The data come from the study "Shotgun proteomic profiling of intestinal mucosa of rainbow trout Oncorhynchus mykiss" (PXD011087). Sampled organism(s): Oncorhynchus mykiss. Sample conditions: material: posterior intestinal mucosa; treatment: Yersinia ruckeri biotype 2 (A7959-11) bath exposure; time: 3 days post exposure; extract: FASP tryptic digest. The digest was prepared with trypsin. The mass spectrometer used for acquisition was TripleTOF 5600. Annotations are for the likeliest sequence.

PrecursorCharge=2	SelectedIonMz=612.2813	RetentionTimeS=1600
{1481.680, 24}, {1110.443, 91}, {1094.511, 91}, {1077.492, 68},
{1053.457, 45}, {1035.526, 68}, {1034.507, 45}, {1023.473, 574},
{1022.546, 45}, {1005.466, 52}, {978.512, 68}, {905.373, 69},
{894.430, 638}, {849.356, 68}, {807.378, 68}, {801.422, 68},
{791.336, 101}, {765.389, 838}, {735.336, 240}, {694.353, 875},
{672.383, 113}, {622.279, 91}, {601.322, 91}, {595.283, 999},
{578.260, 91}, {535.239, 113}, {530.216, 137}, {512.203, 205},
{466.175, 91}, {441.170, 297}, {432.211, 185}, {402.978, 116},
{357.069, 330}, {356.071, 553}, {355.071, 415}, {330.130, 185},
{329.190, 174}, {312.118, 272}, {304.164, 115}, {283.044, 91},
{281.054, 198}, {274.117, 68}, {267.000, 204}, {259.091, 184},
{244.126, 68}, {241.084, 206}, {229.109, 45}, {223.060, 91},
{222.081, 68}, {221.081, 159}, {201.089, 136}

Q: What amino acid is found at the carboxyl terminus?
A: It is arginine (R).

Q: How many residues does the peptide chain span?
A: A total of 10 residues.

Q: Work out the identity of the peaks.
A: {"304.164": "y2", "595.283": "y4", "694.353": "y5", "765.389": "y6", "894.430": "y7", "1023.473": "y8", "1094.511": "y9", "201.089": "b2", "330.130": "b3", "578.260": "y4-NH3", "1005.466": "y8-H2O", "1077.492": "y9-NH3", "312.118": "b3-H2O", "512.203": "b5-H2O", "241.084": "internal EE-H2O", "259.091": "internal EE"}

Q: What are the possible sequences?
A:
1. EAEEAVYQER [0.99]